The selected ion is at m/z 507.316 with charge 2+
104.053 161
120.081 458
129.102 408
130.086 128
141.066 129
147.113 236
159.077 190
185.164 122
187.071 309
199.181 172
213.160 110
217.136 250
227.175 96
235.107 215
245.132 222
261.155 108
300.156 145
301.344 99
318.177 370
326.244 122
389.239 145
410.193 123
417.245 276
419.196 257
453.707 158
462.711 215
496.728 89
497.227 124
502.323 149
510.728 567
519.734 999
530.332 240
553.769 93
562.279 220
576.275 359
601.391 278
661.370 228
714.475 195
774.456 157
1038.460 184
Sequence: GELLVIIEK
Match probability: 99%
Mods: none | Elemental formula: C47H84N10O14 | Monoisotopic mass: 1012.6168 Da | Matched intensity: 24% | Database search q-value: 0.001 | Source protein: Crk-like protein (Crkl, P47941) | Protein positions: 147-155 | Precursor neutral mass: 1012.617 Da
Marked peaks: y1-18 = 129.102; y1-17 = 130.086; y1 = 147.113; a2 = 159.077; b2 = 187.071; b3 = 300.156; y3 = 389.239; y4 = 502.323; y5 = 601.391; y6 = 714.475

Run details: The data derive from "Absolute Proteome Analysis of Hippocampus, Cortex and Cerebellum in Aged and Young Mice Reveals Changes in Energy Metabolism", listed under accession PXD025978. Sample origin: Mus musculus. Conditions of this sample: strain: C57BL/10J; extract: SDS lysate, MED FASP LysC and trypsin digest. The proteins had been digested by trypsin. Acquired on Q Exactive HF with HCD.